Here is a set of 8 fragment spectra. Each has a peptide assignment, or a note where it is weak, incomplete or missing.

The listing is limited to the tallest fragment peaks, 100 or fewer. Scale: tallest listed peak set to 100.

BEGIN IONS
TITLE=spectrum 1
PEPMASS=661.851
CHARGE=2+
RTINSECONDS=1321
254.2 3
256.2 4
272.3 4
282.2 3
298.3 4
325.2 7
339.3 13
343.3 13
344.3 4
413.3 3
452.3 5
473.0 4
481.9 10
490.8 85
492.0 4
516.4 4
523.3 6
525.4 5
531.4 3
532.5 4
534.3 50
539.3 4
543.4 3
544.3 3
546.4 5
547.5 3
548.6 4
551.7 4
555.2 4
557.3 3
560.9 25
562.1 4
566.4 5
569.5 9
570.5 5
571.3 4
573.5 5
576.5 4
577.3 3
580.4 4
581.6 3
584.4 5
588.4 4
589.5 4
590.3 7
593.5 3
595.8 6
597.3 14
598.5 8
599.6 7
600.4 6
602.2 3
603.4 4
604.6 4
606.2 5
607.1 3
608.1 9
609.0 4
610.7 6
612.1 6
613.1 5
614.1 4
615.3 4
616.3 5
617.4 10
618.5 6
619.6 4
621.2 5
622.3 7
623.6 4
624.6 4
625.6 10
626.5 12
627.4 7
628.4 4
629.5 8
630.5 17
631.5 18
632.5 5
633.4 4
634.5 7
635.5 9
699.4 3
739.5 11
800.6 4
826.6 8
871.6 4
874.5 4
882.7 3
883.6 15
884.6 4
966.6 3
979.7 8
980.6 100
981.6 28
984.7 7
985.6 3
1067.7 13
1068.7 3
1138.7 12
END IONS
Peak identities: 282.2 is y2+ +PR(+10) | 339.3 is y3+ +G | 452.3 is y4+ +L | 739.5 is y7+ +SEA | 826.6 is y8+ +S | 883.6 is y9+ +G | 980.6 is y10+ +P | 490.8 is y10++ | 1067.7 is y11+ +S | 534.3 is y11++ | 626.5 is y13++ +LA | 256.2 is b3+ +ALA | 343.3 is b4+ +S | 584.4 is b7+ +PGS | 800.6 is b9+ +SE | 871.6 is b10+ +A | 984.7 is b11+ +L | 635.5 is y6-NH3+ | 481.9 is y10-H2O++ | 560.9 is y12-H2O++ | 617.4 is y13-H2O++ | 566.4 is b7-H2O+ | 966.6 is b11-H2O+ | 1138.7 is b13+ or y12+ | 884.6 is y9+ isotope | 981.6 is y10+ isotope | 985.6 is b11+ isotope | 1068.7 is y11+ isotope
Candidate peptides:
1. ALASPGSSEALGPR(+10) (confidence 99%)

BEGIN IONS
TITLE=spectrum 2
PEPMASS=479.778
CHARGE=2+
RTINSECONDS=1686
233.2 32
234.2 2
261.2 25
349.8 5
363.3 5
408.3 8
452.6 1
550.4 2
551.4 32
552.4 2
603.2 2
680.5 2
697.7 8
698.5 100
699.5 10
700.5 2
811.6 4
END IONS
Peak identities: 551.4 is y5+ | 698.5 is y6+ +F | 349.8 is y6++ | 811.6 is y7+ +L | 261.2 is b2+ +FL | 408.3 is b3+ +F | 680.5 is y6-H2O+ | 233.2 is a2+ | 552.4 is y5+ isotope | 699.5 is y6+ isotope
Candidate peptides:
1. FLFPEGIK(+8) (confidence 80%)
2. another sequence or form (confidence 20%)

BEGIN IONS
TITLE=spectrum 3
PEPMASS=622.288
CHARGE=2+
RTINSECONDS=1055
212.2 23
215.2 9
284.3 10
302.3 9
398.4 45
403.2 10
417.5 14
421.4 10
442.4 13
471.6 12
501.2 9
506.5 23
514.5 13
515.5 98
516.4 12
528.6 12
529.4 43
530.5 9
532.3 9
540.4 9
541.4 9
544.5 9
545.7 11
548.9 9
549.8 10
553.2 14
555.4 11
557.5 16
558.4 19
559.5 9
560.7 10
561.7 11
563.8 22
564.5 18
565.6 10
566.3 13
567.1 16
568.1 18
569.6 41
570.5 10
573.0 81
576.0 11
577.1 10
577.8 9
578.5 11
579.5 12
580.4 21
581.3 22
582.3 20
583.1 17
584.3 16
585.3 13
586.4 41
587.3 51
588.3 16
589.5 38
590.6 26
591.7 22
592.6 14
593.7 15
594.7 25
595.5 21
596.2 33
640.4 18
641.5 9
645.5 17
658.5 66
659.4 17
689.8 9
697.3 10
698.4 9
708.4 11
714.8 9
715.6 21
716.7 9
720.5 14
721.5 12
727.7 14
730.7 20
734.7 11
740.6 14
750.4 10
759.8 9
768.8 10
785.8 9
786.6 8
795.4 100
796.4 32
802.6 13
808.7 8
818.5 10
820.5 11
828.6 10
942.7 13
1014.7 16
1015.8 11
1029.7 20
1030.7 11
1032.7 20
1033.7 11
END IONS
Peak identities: 212.2 is y2+ +GK(+8) | 442.4 is y4+ +TE | 529.4 is y5+ +S | 658.5 is y6+ +E | 795.4 is y7+ +H | 398.4 is y7++ | 1029.7 is y9+ +SF | 515.5 is y9++ | 573.0 is y10++ +D | 215.2 is b2+ +VD | 302.3 is b3+ +S | 586.4 is b5+ +FH | 640.4 is y6-H2O+ | 284.3 is b3-H2O+ | 530.5 is y5+ isotope | 641.5 is y6-H2O+ isotope | 659.4 is y6+ isotope | 796.4 is y7+ isotope | 1030.7 is y9+ isotope
Candidate peptides:
1. VDSFHESTEGK(+8) (confidence 99%)

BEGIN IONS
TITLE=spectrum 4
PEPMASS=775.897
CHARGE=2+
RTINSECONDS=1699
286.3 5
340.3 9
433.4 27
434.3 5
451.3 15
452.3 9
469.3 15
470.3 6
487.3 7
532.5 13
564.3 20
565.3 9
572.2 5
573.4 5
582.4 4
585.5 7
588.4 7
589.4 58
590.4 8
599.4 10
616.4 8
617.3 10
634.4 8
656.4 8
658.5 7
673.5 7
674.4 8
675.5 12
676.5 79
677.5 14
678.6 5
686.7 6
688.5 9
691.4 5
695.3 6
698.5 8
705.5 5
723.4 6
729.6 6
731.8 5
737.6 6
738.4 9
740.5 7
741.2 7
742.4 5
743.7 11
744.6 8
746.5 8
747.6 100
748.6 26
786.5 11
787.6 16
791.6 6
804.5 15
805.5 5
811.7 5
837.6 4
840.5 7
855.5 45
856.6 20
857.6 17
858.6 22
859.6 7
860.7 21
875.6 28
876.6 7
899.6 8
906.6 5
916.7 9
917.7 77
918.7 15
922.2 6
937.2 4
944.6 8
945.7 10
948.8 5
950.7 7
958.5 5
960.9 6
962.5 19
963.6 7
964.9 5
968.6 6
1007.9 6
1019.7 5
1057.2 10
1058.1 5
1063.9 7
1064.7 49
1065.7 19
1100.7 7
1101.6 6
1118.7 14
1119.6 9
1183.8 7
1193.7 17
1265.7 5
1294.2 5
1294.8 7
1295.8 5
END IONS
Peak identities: 286.3 is y2+ +TR(+10) | 433.4 is y3+ +F | 532.5 is y4+ +V | 589.4 is y5+ +G | 676.5 is y6+ +S | 747.6 is y7+ +A | 860.7 is y8+ +L | 917.7 is y9+ +G | 1064.7 is y10+ +F | 1193.7 is y11+ +E | 1294.8 is y12+ +T | 740.5 is y14++ +NA | 487.3 is b5+ | 634.4 is b6+ +F | 691.4 is b7+ +G | 804.5 is b8+ +L | 875.6 is b9+ +A | 962.5 is b10+ +S | 1019.7 is b11+ +G | 1118.7 is b12+ +V | 1265.7 is b13+ +F | 658.5 is y6-H2O+ | 729.6 is y7-H2O+ | 899.6 is y9-H2O+ | 340.3 is b4-H2O+ | 469.3 is b5-H2O+ | 616.4 is b6-H2O+ | 617.3 is b6-NH3+ | 673.5 is b7-H2O+ | 674.4 is b7-NH3+ | 786.5 is b8-H2O+ | 787.6 is b8-NH3+ | 858.6 is b9-NH3+ | 944.6 is b10-H2O+ | 1100.7 is b12-H2O+ | 434.3 is y3+ isotope | 590.4 is y5+ isotope | 677.5 is y6+ isotope | 748.6 is y7+ isotope | 805.5 is b8+ isotope | 859.6 is b9-NH3+ isotope | 876.6 is b9+ isotope | 918.7 is y9+ isotope | 963.6 is b10+ isotope | 1065.7 is y10+ isotope | 1119.6 is b12+ isotope | 1295.8 is y12+ isotope
Candidate peptides:
1. ANATEFGLASGVFTR(+10) (confidence 99%)

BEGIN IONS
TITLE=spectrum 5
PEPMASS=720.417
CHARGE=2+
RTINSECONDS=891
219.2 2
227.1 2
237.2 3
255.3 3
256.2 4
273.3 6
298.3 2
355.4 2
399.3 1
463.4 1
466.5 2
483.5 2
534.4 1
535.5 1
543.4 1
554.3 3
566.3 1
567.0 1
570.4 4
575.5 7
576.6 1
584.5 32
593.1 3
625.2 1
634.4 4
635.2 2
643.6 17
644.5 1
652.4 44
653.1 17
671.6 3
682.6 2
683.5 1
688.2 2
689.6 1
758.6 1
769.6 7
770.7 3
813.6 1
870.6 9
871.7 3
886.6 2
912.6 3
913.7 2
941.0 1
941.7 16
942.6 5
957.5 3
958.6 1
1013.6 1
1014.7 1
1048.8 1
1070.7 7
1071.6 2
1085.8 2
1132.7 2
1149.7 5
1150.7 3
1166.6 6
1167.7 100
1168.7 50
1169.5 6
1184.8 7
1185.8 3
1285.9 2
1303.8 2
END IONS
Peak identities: 355.4 is y3+ +VTK(+8) | 483.5 is y4+ +Q | 554.3 is y5+ +A | 769.6 is y7+ +SQ | 870.6 is y8+ +T | 941.7 is y9+ +A | 1070.7 is y10+ +E | 1167.7 is y11+ +P | 584.5 is y11++ | 652.4 is y12++ +K(+8) | 273.3 is b2+ +K(+8)K(+8) | 570.4 is b5+ +PEA | 671.6 is b6+ +T | 886.6 is b8+ +SQ | 957.5 is b9+ +A | 1085.8 is b10+ +Q | 1184.8 is b11+ +V | 1149.7 is y11-H2O+ | 575.5 is y11-H2O++ | 255.3 is b2-H2O+ | 1166.6 is b11-H2O+ | 770.7 is y7+ isotope | 871.7 is y8+ isotope | 942.6 is y9+ isotope | 958.6 is b9+ isotope | 1071.6 is y10+ isotope | 1168.7 is y11+ isotope | 1185.8 is b11+ isotope
Candidate peptides:
1. K(+8)K(+8)PEATSQAQVTK(+8) (confidence 99%)

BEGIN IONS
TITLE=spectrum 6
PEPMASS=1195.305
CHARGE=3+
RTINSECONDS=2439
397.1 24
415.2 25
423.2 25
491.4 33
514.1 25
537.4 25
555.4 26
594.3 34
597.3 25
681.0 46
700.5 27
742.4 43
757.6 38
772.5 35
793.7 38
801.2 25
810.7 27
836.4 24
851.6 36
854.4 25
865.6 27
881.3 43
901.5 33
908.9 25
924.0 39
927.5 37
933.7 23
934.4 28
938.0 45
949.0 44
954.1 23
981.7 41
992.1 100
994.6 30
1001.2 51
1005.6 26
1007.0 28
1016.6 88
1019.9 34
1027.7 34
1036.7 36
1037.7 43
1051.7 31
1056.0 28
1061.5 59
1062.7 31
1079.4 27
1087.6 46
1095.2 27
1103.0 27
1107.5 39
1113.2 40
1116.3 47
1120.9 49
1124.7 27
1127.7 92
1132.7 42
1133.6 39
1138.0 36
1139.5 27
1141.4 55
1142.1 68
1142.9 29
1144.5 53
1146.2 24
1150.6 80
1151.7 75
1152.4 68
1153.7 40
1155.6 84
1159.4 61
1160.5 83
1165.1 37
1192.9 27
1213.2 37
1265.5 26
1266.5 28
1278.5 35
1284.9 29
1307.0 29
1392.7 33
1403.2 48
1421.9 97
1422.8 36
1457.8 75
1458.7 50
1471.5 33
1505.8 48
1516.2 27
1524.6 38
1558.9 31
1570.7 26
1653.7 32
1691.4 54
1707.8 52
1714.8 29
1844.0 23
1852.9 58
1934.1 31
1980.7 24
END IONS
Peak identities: 1027.7 is y20++ | 1132.7 is y22++ +PL | 992.1 is b29+++ | 1516.2 is b30++ +G | 597.3 is b6-NH3+ | 1103.0 is b22-H2O++ or b22-NH3++
Candidate peptides:
1. RMPDGGYPHGPPGPLGLLGVRPGM(ox)PPQPQGPAPLR picked at isotope +1 (confidence 30%)
2. RM(ox)PDGGYPHGPPGPLGLLGVRPGMPPQPQGPAPLR picked at isotope +1 (confidence 15%)
3. FGIAAKYQLDPTASISAKVNNSSLIGVGYTQTLR (confidence 10%)
4. another sequence or form (confidence 45%)

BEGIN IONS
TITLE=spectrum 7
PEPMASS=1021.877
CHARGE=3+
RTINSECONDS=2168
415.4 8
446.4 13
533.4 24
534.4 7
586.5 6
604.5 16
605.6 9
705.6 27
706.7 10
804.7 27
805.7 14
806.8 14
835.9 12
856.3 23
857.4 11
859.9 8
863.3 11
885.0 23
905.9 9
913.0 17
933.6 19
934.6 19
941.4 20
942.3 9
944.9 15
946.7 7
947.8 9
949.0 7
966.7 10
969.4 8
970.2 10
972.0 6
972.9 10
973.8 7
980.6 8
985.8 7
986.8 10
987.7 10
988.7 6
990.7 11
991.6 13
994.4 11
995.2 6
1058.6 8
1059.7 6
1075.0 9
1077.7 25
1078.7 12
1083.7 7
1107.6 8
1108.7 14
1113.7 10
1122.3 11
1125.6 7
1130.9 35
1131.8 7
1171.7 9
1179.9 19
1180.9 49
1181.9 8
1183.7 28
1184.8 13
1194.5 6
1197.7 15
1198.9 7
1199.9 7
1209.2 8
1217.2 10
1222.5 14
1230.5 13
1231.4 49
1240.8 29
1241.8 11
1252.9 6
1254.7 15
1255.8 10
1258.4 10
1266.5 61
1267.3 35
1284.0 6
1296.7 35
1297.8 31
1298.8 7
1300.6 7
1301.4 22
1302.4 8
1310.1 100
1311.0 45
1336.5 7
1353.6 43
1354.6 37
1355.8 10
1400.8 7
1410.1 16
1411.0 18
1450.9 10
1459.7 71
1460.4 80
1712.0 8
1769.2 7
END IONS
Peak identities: 446.4 is y4+ | 533.4 is y5+ +S | 604.5 is y6+ +A | 705.6 is y7+ +T | 804.7 is y8+ +V | 1077.7 is y10+ +SE(cam) | 1240.8 is y11+ +Y | 1197.7 is b10+ | 1296.7 is b11+ +V | 856.3 is b15++ | 913.0 is b16++ +L | 994.4 is b17++ +Y | 1130.9 is b19++ +SE(cam) | 1266.5 is b22++ +VTA | 1310.1 is b23++ +S | 1410.1 is b25++ +SL | 1459.7 is b26++ +V | 586.5 is y6-H2O+ | 1400.8 is b25-H2O++ | 990.7 is y9+ or y18++ | 1353.6 is y12+ or b24++ | 534.4 is y5+ isotope | 706.7 is y7+ isotope | 805.7 is y8+ isotope | 1078.7 is y10+ isotope | 1198.9 is b10+ isotope | 1241.8 is y11+ isotope | 1297.8 is b11+ isotope
Candidate peptides:
1. VNSEQEHFLIVPFGLLYSE(cam)VTASSLVK (confidence 60%)
2. (cam)-VNSEQEHFLIVPFGLLYSEVTASSLVK (confidence 5%)
3. another sequence or form (confidence 35%)
Positional isomers that this scan does not fully resolve.

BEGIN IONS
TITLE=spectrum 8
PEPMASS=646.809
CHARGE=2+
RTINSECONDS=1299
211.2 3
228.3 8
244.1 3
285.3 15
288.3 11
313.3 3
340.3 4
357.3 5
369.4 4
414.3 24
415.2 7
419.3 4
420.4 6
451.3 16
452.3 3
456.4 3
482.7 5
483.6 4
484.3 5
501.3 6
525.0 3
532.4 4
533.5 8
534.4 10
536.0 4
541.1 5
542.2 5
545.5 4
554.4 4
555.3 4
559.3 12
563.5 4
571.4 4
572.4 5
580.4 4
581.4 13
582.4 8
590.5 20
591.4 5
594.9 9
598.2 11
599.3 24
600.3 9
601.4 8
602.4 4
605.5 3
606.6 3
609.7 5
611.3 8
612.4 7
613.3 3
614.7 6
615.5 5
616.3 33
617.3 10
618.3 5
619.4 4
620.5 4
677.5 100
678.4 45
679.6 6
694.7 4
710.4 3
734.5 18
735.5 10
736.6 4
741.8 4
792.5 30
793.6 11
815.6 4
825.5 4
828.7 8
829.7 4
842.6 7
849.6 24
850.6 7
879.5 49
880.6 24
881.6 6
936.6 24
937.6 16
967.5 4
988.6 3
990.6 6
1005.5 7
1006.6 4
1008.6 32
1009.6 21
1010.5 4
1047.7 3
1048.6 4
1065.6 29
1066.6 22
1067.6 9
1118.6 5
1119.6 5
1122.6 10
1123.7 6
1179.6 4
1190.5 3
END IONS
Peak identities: no ion series assigned
Candidate peptides: no peptide assigned

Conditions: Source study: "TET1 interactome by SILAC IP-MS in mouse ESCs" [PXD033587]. In terms of species, the sample is from Mus musculus. Recorded for this sample: material: embryonic stem cells; silac mix: empty vector IP (light) vs Tet1 FLAG IP (heavy). Cleavage enzyme: trypsin. How were the spectra acquired? On LTQ Orbitrap Velos, using CID. Fragment masses are of low resolution, good to about 0.5 m/z.